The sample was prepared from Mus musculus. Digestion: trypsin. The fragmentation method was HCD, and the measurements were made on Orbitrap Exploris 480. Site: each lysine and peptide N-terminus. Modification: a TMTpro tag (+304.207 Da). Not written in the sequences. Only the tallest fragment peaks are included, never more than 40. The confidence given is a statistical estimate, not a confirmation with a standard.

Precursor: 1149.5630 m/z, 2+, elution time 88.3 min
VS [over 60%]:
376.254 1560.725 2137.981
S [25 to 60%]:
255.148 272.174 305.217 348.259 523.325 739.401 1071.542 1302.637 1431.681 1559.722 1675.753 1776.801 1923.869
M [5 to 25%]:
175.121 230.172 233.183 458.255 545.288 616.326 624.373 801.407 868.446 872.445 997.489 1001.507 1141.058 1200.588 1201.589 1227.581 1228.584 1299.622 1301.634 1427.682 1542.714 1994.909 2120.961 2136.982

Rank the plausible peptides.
{"AFTDEETEAQAGQASWPR": "99%"}

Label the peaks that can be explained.
175.121 = y_1, 255.148 = y_2-NH3, 272.174 = y_2, 305.217 = intact tag, 348.259 = a_1, 376.254 = b_1, 458.255 = y_3, 523.325 = b_2, 545.288 = y_4, 616.326 = y_5, 624.373 = b_3, 739.401 = b_4, 801.407 = y_7, 868.446 = b_5, 872.445 = y_8, 997.489 = b_6, 1071.542 = y_10, 1141.058 = prec-NH3^2+, 1200.588 = y_11, 1201.589 = y_11 13C, 1227.581 = b_8, 1228.584 = b_8 13C, 1301.634 = y_12, 1559.722 = y_14

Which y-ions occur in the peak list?
y1, y2, y3, y4, y5, y7, y8, y10, y11, y12 and y14.

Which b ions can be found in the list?
b1, b2, b3, b4, b5, b6 and b8.

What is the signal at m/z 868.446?
The identity of the m/z 868.446 peak is b_5: the first 5 residues (AFTDE), charge 1+.

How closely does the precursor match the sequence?
theoretical_mz=1149.5515; error=+10.0 ppm.